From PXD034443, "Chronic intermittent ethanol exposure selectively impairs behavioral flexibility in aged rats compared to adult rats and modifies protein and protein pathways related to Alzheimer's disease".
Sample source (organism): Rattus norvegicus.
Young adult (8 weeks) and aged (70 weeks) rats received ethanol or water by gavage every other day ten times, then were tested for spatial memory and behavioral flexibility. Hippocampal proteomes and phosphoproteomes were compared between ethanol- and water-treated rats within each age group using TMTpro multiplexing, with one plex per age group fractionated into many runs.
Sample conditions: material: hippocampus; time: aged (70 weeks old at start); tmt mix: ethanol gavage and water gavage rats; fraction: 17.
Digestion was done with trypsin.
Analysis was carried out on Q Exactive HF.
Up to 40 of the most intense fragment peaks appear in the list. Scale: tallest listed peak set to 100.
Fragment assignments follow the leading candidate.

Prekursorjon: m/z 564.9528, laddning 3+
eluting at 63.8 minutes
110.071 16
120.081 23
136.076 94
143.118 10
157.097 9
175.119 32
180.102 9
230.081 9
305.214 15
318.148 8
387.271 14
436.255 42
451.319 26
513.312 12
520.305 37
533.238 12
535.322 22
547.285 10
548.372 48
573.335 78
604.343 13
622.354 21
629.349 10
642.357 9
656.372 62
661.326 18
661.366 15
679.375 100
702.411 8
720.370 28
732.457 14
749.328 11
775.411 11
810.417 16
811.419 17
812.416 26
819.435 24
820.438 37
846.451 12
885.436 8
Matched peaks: y1+ +R at 175.119, y3+ +LV at 387.271, y5+ +GE at 573.335, y6+ +M(ox) at 720.370, b1+ +(tmtpro)-M at 436.255, b2+ +V at 535.322, b3+ +S at 622.354, b4+ +G at 679.375, b5+ +M at 810.417, y6-CH4SO+ at 656.372, y7-CH4SO+ at 819.435, b3-H2O+ at 604.343, b4-H2O+ at 661.366, Y immonium at 136.076, cleaved tag at 305.214, b5+ iso1 at 811.419
Candidate peptides:
  (tmtpro)-MVSGMYM(ox)GELVR (99%)
Modified residues: a TMTpro tag on the N-terminus and oxidation on M7; Calculated monoisotopic mass: 1691.8370 Da; Error: -0.2 ppm; Intensity explained: 60%; Backbone bonds with an ion: 9 of 11